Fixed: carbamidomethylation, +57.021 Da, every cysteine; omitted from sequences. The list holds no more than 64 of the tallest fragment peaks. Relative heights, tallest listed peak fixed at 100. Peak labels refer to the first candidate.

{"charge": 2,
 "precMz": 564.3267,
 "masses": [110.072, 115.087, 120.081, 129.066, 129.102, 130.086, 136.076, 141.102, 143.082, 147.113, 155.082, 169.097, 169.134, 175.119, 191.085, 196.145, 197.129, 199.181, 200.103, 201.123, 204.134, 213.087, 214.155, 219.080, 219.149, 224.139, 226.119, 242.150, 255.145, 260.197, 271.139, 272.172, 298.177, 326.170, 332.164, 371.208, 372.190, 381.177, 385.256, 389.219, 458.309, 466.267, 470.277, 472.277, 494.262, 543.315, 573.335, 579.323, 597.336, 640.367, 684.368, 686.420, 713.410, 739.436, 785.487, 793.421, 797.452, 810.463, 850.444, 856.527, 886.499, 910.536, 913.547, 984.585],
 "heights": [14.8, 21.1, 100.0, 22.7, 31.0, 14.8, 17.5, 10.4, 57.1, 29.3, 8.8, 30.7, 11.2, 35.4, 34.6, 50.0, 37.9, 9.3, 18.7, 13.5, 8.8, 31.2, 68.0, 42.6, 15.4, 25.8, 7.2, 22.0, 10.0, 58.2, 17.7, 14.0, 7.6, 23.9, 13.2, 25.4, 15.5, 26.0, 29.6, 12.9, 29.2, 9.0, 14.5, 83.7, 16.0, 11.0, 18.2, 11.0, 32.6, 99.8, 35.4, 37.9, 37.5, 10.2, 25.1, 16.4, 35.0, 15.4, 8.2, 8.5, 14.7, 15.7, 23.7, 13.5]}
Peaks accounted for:
m/z 120.081: F immonium
m/z 129.102: y1-H2O
m/z 130.086: y1-NH3
m/z 147.113: y1
m/z 214.155: a2
m/z 224.139: b2-H2O
m/z 242.150: b2
m/z 260.197: y2
m/z 326.170: internal PDI
m/z 371.208: b3-H2O
m/z 372.190: b3-NH3
m/z 381.177: internal PAPD
m/z 389.219: b3
m/z 470.277: b4-H2O
m/z 472.277: y4
m/z 494.262: internal PAPDI
m/z 543.315: y5
m/z 640.367: y6
m/z 739.436: y7
m/z 850.444: b8-H2O
m/z 886.499: y8
Match: QIFVPAPDIK (confidence 0.99)
Formula: C54H86N12O14
Calculated monoisotopic mass: 1126.6386 Da
Precursor error: +0.2 ppm
Backbone bonds with an ion: 7 of 9
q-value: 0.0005
Neutral mass: 1126.639 Da
Residues whose order the peaks leave open: Q1-I2, P7-D8

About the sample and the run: The study covers Spodoptera frugiperda and Trichoplusia ni. Experimental condition: strain: Sf21; material: cells; extract: tryptic peptides, high pH reversed-phase prefractionated; method: MaxQuant Andromeda peak list, HCD FTMS. The protease used was trypsin. These are deconvoluted peaks, so an ion of higher charge, the precursor included, can appear at its 1+ m/z.